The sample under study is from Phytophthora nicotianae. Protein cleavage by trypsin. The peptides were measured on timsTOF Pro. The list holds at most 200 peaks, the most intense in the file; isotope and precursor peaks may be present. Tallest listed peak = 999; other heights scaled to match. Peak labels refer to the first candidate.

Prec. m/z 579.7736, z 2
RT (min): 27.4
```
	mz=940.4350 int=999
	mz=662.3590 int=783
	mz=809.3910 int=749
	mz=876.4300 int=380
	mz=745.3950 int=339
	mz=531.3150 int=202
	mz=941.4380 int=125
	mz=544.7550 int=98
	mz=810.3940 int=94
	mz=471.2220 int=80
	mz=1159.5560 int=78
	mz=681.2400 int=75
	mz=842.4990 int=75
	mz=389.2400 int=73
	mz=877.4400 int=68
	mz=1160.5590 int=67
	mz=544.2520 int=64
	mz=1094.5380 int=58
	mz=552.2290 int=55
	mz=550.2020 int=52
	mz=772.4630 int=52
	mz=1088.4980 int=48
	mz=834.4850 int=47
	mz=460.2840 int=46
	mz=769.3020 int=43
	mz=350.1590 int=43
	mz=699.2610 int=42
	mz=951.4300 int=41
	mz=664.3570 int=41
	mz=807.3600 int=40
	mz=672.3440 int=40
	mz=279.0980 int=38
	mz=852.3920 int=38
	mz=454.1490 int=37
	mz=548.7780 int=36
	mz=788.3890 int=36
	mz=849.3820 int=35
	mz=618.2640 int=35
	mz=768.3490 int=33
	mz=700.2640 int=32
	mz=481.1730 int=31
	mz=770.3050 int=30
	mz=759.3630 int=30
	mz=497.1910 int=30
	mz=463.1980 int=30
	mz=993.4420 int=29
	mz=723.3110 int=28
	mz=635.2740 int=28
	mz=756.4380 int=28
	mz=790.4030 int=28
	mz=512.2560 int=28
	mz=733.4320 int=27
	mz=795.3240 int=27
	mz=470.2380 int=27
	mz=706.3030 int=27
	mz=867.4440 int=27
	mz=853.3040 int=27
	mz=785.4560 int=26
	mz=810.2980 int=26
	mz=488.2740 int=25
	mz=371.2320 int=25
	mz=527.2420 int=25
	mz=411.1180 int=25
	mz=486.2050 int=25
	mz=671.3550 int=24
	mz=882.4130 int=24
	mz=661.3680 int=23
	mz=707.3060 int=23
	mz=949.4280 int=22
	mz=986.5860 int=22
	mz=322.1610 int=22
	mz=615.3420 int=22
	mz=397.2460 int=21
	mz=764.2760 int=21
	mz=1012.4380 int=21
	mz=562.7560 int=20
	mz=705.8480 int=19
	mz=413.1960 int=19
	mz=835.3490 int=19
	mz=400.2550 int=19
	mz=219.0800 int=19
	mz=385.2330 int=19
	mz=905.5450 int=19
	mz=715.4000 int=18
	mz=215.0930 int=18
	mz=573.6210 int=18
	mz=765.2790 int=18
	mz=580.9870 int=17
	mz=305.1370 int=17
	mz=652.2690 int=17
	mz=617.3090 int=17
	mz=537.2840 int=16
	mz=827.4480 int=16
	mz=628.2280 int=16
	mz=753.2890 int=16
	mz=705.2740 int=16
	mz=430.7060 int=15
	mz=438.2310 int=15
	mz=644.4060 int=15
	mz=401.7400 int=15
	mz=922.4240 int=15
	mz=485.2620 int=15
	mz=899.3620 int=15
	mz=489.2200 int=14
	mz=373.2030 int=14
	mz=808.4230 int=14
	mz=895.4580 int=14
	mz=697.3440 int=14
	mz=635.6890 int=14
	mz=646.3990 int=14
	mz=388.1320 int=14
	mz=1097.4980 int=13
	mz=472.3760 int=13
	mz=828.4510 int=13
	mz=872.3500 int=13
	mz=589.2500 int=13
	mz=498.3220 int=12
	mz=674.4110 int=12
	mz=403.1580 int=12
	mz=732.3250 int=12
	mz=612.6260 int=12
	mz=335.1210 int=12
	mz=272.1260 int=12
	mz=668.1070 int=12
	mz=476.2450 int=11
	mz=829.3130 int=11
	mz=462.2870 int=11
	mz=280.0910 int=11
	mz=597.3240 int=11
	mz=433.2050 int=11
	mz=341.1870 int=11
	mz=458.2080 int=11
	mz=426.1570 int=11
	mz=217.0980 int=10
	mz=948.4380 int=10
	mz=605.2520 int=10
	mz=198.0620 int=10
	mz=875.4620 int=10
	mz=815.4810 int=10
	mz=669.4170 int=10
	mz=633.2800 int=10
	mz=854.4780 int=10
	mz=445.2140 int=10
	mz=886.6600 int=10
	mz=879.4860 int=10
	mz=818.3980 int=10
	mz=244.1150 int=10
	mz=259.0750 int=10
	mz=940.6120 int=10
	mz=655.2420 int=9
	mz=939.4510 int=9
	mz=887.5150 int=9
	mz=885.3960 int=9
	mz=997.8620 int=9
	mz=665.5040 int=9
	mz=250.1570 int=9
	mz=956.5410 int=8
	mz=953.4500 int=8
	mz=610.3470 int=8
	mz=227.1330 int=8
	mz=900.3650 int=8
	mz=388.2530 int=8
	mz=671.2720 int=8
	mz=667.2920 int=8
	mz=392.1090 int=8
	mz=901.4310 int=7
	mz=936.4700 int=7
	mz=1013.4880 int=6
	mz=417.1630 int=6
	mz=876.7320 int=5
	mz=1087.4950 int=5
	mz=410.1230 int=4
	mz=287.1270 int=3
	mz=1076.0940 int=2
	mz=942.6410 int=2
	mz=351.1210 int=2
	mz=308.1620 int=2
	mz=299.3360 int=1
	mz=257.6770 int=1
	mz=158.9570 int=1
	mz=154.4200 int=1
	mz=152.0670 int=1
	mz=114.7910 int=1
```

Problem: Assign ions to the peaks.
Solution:
389.2400  y3+ +Q[Deamidated]IK
460.2840  y4+ +A
531.3150  y5+ +A
662.3590  y6+ +M
809.3910  y7+ +M[Oxidation]
940.4350  y8+ +M
1087.4950  y9+ +F
544.2520  y9++
350.1590  b3+ +AFM
497.1910  b4+ +M[Oxidation]
628.2280  b5+ +M
699.2610  b6+ +A
899.3620  b8+ +AQ[Deamidated]
1012.4380  b9+ +I
371.2320  y3-H2O+
745.3950  y7-CH4SO+
876.4300  y8-CH4SO+
512.2560  y9-CH4SO++
635.2740  b6-CH4SO+
835.3490  b8-CH4SO+
948.4380  b9-CH4SO+
322.1610  a3+
671.2720  a6+
272.1260  internal AAQ[Deamidated]
410.1230  internal MM[Oxidation]M
426.1570  internal FMM[Oxidation]
700.2640  b6+ M+1
810.3940  y7+ M+1
877.4400  y8-CH4SO+ M+1
900.3650  b8+ M+1
941.4380  y8+ M+1

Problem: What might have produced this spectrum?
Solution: AFMM[Oxidation]MAAQ[Deamidated]IK 0.98